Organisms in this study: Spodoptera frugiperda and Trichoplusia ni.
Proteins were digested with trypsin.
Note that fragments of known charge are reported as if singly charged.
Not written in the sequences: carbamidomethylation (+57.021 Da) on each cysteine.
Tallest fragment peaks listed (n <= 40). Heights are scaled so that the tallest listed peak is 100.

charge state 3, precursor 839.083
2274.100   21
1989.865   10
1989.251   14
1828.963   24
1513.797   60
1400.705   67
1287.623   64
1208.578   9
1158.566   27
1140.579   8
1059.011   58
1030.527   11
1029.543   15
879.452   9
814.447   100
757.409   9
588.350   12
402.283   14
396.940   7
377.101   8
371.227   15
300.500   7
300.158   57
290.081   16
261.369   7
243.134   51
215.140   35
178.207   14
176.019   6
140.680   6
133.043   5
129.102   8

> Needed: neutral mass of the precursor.
Computed: 2514.227 Da. Method: (m/z − 1.00728) × 3.

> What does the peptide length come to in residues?
Number of residues: 23.

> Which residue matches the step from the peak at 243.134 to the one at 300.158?
The residue mass of glycine (G) is 57.021, which matches the gap of 57.024.

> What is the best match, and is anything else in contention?
IEGVCEAGSVLLEENTPEADRVK
Confidence: 99%
Not ruled out: n/a

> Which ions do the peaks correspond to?
402.28 (y3) | 588.35 (y5) | 814.45 (y7) | 1029.54 (y9) | 1158.57 (y10) | 1287.62 (y11) | 1400.71 (y12) | 1513.80 (y13) | 757.41 (y13++) | 1059.01 (y19++) | 243.13 (b2) | 300.16 (b3) | 129.10 (y1-H2O) | 1140.58 (y10-H2O) | 215.14 (a2) | 290.08 (internal-CE) | 133.04 (immonium C(cam))

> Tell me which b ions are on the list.
b2 and b3.

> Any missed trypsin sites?
The peptide has 1, after R21.

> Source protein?
Spectrin beta chain, non-erythrocytic 1 isoform X1 (LOC113507246, A0A7E5WZP3, Trichoplusia ni), residues 3280 to 3302.